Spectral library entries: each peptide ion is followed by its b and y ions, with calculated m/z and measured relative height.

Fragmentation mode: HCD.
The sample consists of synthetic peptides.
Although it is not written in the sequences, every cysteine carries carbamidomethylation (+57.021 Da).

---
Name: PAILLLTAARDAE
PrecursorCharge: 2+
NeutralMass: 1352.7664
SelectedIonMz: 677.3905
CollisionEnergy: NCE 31
mz: [148.060,169.097,282.181,395.265,490.226,508.349,510.832,561.263,568.345,603.864,621.433,632.300,722.481,733.348,846.432,959.516,1072.600,1135.683,1185.684,1256.721]
ab: [12,81,100,70,6,41,2,18,7,1,11,29,3,82,93,70,47,1,17,8]
assignment: ["y1","b2","b3","b4","y4","b5","b10++","y5","b11++","b12++","b6","y6","b7","y7","y8","y9","y10","b11","y11","y12"]

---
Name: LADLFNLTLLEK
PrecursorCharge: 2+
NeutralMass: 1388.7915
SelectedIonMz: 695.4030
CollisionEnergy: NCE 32
mz: [147.113,185.128,276.155,300.155,389.239,413.239,489.287,502.324,560.308,603.371,674.351,716.455,787.435,830.498,888.483,977.567,1001.567,1090.651,1205.678,1276.715]
ab: [12,34,12,100,19,8,3,18,4,30,1,27,1,51,1,58,1,16,36,14]
assignment: ["y1","b2","y2","b3","y3","b4","y8++","y4","b5","y5","b6","y6","b7","y7","b8","y8","b9","y9","y10","y11"]

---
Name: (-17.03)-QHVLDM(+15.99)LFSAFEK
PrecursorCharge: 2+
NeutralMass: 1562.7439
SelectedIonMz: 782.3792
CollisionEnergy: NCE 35
mz: [147.113,249.098,276.155,348.167,423.224,461.251,494.261,576.278,581.293,723.313,728.361,836.397,841.445,983.466,988.481,1070.498,1103.508,1141.535,1216.592,1315.660]
ab: [14,100,11,55,19,8,8,21,16,16,10,11,7,19,7,2,10,2,9,2]
assignment: ["y1","b2","y2","b3","y3","b4","y4","b5","y5","b6","y6","b7","y7","b8","y8","b9","y9","b10","y10","y11"]

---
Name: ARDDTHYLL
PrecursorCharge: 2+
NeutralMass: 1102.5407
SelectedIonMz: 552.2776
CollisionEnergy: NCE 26
mz: [245.186,348.657,408.249,430.188,458.199,486.730,559.247,646.356,696.306,859.369]
ab: [8,37,3,100,7,67,3,2,29,11]
assignment: ["y2","b6++","y3","b7++","b4","b8++","b5","y5","b6","b7"]

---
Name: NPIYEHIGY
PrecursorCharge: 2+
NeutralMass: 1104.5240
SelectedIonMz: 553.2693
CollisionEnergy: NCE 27
mz: [182.081,212.103,239.103,325.187,352.187,377.680,434.222,447.721,462.732,488.250,489.246,496.248,617.293,618.288,754.352,781.352,867.436,894.436,924.457,991.488]
ab: [32,19,25,39,12,11,5,6,8,3,24,100,5,35,23,100,5,36,13,6]
assignment: ["y1","b2","y2","b3","y3","b6++","b7++","y7++","b8++","b4","y4","y8++","b5","y5","b6","y6","b7","y7","b8","y8"]

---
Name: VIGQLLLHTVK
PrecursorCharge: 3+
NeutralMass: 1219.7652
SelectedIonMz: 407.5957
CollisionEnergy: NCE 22
mz: [147.113,213.160,347.229,412.274,476.303,484.288,504.814,561.356,597.372,710.456,823.540]
ab: [3,13,3,6,2,7,100,31,11,12,13]
assignment: ["y1","b2","y3","y7++","y8++","y4","y9++","y10++","y5","y6","y7"]

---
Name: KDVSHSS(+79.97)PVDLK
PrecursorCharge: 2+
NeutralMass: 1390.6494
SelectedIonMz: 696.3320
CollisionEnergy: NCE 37
mz: [147.113,244.129,260.197,343.198,375.224,430.230,566.737,567.289,571.345,654.321,1132.467]
ab: [81,18,100,20,43,7,15,42,55,11,12]
assignment: ["y1","b2","y2","b3","y3","b4","b10++","b5","y5","b6","b10"]

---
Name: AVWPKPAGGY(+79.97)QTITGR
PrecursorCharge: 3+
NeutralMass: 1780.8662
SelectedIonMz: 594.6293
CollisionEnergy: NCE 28
mz: [167.098,171.113,175.119,232.140,333.188,357.192,446.272,547.320,600.774,664.822,675.378,713.348,806.388,1032.451,1103.488,1200.541]
ab: [2,31,4,9,35,4,23,33,79,29,9,100,70,33,5,47]
assignment: ["y3++","b2","y1","y2","y3","b3","y4","y5","y11++","y12++","y6","y13++","y14++","y9","y10","y11"]

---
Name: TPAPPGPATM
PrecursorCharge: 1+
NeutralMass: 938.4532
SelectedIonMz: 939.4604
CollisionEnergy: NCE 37
mz: [199.108,251.106,270.145,322.143,367.198,419.196,476.217,521.272,573.270,670.323,741.360]
ab: [10,10,15,1,8,15,7,6,43,100,1]
assignment: ["b2","y2","b3","y3","b4","y4","y5","b6","y6","y7","y8"]

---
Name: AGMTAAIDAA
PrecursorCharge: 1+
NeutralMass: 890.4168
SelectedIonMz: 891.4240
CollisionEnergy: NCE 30
mz: [161.092,260.106,276.119,361.154,389.203,432.191,460.240,503.228,616.312,731.339]
ab: [5,8,8,31,5,62,4,100,14,12]
assignment: ["y2","b3","y3","b4","y4","b5","y5","b6","b7","b8"]

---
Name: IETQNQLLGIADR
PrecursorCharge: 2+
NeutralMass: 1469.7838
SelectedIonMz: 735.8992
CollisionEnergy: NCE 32
mz: [175.119,243.134,290.146,344.182,361.183,474.267,531.289,564.312,586.283,614.836,644.373,714.342,757.457,827.426,885.515,999.558,1127.617,1228.664,1357.707]
ab: [35,50,12,4,56,13,100,2,6,3,72,6,52,3,26,53,13,28,5]
assignment: ["y1","b2","y2","b3","y3","y4","y5","y10++","b5","y11++","y6","b6","y7","b7","y8","y9","y10","y11","y12"]

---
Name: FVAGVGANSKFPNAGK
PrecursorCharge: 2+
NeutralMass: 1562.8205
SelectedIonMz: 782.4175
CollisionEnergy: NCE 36
mz: [147.113,204.134,247.144,275.171,318.181,375.203,389.214,474.271,481.756,486.267,517.275,545.786,595.320,623.831,633.336,659.349,708.883,848.462,962.505,1033.542,1078.568,1090.564,1189.632,1246.654,1317.691]
ab: [8,17,51,17,9,26,9,3,1,100,1,9,6,6,44,12,1,13,15,9,4,33,6,8,10]
assignment: ["y1","y2","b2","y3","b3","b4","y4","b5","y9++","y5","y10++","y11++","y12++","y13++","y6","y14++","y15++","y8","y9","y10","b11","y11","y12","y13","y14"]

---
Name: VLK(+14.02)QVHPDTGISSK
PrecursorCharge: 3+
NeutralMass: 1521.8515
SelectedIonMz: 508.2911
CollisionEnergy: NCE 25
mz: [147.113,213.160,234.145,321.177,360.232,402.709,466.272,471.238,483.329,491.282,516.795,545.306,582.397,584.801,592.330,601.848,645.364,655.857,688.880,707.357,712.399,719.456,804.410]
ab: [7,3,7,5,39,100,13,6,3,3,2,14,19,1,14,10,10,23,7,11,6,51,49]
assignment: ["y1","b2","y2","y3","b6++","y8++","b8++","y9++","b4","y5","b9++","b10++","b5","y11++","y6","b11++","b12++","y12++","b13++","y7","y13++","b6","y8"]